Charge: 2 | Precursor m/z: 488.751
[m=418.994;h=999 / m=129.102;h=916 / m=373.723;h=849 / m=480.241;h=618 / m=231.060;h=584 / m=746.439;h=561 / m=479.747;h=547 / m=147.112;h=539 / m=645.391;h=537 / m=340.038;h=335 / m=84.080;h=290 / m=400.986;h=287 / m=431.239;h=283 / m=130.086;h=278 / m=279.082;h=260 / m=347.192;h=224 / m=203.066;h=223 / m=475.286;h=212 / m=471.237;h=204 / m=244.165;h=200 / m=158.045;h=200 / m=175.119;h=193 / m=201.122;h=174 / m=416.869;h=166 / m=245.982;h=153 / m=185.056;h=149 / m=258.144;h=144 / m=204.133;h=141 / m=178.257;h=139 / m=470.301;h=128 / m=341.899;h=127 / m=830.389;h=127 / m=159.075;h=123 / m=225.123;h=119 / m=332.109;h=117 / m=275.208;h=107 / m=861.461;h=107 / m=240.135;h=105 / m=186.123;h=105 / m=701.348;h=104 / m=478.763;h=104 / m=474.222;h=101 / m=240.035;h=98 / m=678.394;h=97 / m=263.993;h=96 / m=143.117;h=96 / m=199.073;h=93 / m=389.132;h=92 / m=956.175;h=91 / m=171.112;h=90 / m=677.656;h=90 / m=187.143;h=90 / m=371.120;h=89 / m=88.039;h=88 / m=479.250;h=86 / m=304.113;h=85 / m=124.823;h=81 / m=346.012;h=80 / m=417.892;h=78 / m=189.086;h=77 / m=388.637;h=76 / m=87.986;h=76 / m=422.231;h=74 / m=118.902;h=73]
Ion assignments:
mz,ion
147.11,y1 +K
347.19,y3 +AE
475.29,y4 +K
645.39,y6 +GL
746.44,y7 +T
373.72,y7^2+
861.46,y8 +D
431.24,y8^2+
231.06,b2 +N(deam)D
332.11,b3 +T
389.13,b4 +G
701.35,b7 +LKA
830.39,b8 +E
129.10,y1-18
130.09,y1-17
258.14,y2-18
422.23,y8-18^2+
371.12,b4-18
88.04,a1
203.07,a2
304.11,a3
479.75,prec-18^2+
480.24,prec-17^2+
143.12,int(GL-28)
159.08,int(TG)
171.11,int(GL)
84.08,imm. K-17
Best hit: N(deam)DTGLKAEK
Certainty: confident, 99%
Modifications: deamidation on N1
Elemental formula: C40H69N11O17
Monoisotopic mass: 975.4873 Da
Intensity explained: 58%
Measured neutral mass: 975.487 Da
Order not shown by the fragments: none

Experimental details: Experimental condition: organism: Saccharomyces cerevisiae. Protein cleavage by trypsin. Ions fragmented via HCD.